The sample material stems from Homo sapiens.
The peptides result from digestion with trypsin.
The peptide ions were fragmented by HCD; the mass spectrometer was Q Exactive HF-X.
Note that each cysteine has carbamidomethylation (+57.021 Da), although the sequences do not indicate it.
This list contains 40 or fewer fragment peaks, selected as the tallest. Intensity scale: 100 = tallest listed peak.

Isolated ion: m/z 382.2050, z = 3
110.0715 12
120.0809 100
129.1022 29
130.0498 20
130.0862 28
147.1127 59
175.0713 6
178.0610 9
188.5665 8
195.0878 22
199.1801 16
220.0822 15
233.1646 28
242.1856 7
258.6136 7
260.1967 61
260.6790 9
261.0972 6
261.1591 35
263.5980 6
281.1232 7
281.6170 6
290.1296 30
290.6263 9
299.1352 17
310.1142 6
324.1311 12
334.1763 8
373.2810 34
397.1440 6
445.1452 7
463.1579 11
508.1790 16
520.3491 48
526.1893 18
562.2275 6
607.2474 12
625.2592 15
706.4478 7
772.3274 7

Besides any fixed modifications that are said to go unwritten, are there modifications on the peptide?
Yes. Modification list: deamidation on Q1 and deamidation on N4.

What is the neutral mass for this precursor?
1143.593 Da, which is the difference m/z − 1.00728 multiplied by 3.

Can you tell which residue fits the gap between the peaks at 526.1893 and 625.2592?
gap=99.0699; residue=valine (V); residue mass=99.0684

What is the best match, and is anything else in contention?
1. Q[Deamidated]GHN[Deamidated]SVFLIK - confident

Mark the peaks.
110.0715: H immonium, 120.0809: F immonium, 129.1022: y(1)-18, 130.0862: y(1)-17, 147.1127: y(1), 195.0878: internal GH, 220.0822: b(4)^2, 233.1646: internal FL-28, 242.1856: y(2)-18, 260.1967: y(2), 260.6790: y(4)^2, 261.1591: internal FL, 263.5980: b(5)^2, 310.1142: internal GHN[Deamidated], 324.1311: b(3), 334.1763: internal SVF, 373.2810: y(3), 397.1440: internal GHN[Deamidated]S, 508.1790: b(5)-18, 520.3491: y(4), 526.1893: b(5), 607.2474: b(6)-18, 625.2592: b(6), 706.4478: y(6), 772.3274: b(7)

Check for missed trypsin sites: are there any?
Count: 0.

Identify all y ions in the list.
y1, y2, y3, y4 and y6.

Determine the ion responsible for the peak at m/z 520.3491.
The ion y(4) accounts for m/z 520.3491: the last 4 residues (FLIK), charge 1+.

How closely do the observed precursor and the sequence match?
From the calculated m/z, 382.2048, an error of +0.7 ppm follows.